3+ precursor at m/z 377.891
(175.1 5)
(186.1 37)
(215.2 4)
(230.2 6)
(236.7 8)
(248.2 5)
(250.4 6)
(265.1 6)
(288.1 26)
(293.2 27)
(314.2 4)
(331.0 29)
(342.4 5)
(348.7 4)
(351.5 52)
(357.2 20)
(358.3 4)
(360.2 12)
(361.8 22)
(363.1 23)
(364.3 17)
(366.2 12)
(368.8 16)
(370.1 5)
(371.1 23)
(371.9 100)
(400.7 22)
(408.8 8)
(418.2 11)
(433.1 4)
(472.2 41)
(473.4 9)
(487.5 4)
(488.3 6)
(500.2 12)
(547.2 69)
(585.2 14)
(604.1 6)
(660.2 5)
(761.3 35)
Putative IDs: {"[TMT6plex]-TSELTT[Dehydrated]LR": 0.80, "[TMT6plex]-TSELT[Dehydrated]TLR": 0.10}
Taxon: Mus musculus
Matched peaks (best match): y1 at 175.1 | y2 at 288.1 | y3 at 371.1 | y3 2+ at 186.1 | y4 at 472.2 | y4 2+ at 236.7 | y5 at 585.2 | y5 2+ at 293.2 | b2 at 418.2 | b3 at 547.2 | b4 at 660.2 | b5 at 761.3 | y6-H2O 2+ at 348.7 | b1 or b4 2+ at 331.0 | parent-H2O 3+ at 371.9

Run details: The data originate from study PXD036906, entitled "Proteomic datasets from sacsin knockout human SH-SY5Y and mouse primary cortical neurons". Species of origin: Mus musculus. Protein cleavage by trypsin. Frag. method: CID. Expect fragment mass errors of up to 0.5 m/z.